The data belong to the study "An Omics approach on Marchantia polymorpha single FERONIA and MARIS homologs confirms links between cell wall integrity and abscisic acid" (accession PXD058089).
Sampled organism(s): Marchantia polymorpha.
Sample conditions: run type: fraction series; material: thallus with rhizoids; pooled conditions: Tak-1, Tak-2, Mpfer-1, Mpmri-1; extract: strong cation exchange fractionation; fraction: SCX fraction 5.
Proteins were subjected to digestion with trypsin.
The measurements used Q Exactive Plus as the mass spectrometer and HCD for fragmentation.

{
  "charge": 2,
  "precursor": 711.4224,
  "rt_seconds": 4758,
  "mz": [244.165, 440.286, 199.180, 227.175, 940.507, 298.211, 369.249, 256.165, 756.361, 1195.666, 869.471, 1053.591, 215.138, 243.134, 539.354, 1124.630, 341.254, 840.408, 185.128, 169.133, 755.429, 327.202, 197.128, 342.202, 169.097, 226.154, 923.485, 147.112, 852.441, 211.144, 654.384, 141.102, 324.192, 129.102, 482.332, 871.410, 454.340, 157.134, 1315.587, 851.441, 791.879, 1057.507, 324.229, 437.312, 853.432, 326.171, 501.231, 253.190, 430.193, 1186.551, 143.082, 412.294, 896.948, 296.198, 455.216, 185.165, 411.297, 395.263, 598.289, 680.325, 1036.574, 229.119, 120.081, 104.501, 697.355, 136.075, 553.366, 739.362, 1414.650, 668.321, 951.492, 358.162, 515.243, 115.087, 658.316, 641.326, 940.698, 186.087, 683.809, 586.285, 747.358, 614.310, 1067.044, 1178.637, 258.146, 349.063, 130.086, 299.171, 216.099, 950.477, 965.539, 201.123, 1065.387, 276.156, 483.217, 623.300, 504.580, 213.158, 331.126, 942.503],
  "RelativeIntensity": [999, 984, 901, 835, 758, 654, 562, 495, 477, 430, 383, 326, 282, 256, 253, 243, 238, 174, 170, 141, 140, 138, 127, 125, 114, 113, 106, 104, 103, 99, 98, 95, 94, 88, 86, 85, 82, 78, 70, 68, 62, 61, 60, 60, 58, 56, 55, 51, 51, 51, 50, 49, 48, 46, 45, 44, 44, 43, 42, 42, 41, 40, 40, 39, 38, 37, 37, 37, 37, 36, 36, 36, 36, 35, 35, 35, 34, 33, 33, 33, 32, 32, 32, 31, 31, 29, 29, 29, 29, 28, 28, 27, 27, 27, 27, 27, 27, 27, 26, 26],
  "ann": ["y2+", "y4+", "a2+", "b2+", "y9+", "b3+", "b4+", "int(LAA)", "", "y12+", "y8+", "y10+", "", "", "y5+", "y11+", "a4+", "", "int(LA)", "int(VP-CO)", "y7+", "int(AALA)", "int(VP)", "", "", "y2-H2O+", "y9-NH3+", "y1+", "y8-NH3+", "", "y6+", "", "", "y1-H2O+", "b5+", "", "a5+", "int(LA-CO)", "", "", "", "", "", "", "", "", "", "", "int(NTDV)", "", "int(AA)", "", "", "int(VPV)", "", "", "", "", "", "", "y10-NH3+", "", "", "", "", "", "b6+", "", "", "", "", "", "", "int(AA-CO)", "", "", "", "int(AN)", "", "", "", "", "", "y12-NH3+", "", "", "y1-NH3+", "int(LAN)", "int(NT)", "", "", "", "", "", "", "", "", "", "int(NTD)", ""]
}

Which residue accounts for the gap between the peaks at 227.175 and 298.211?
A residue mass of 71.037, that of alanine (A), matches the observed gap of 71.036.

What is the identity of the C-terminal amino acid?
Lysine, i.e. K.

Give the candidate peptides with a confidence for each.
ILAALANTDVPVPK
Reliability: 99%
Close rivals: none found
Likely co-fragmented peptide: EIVLPAPVEESVTEHEVEK (3+), giving b2+ 243.134, y2+ 276.156, b3+ 342.202, y5+ 641.326, y7+ 871.410, y9+ 1057.507, y10+ 1186.551